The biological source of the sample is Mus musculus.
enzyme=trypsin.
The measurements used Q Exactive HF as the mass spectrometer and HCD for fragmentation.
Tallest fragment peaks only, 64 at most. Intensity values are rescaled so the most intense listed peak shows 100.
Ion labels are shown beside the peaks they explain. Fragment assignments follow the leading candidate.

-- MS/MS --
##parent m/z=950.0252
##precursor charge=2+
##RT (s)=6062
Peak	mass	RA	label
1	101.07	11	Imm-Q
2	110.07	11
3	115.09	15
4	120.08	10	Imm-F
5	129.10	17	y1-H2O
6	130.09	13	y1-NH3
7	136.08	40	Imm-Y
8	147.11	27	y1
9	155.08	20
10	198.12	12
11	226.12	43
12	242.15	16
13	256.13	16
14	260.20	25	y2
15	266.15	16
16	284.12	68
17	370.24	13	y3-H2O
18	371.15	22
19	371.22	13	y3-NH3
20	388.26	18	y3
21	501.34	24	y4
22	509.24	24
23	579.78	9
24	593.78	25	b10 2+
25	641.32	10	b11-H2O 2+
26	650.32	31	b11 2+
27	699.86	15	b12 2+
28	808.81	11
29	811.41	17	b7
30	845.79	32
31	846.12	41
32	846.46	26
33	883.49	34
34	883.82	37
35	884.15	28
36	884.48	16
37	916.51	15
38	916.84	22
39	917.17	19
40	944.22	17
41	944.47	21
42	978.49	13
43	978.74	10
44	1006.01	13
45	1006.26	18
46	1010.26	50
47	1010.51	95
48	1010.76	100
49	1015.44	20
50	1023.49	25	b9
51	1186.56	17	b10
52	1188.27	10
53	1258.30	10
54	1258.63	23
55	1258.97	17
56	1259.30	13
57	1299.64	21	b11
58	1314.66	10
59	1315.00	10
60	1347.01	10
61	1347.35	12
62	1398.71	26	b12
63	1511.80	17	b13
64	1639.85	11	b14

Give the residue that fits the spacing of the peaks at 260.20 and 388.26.
That is a gap of 128.06, so it matches glutamine (Q) (residue mass 128.06).

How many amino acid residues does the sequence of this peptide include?
16 amino acid residues.

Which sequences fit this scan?
TTRFASFPDYLVIQIK
Confidence: firm, 99%
Next best: none

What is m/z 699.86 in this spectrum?
The signal at m/z 699.86 corresponds to b12 2+, namely the first 12 residues (TTRFASFPDYLV), charge 2+.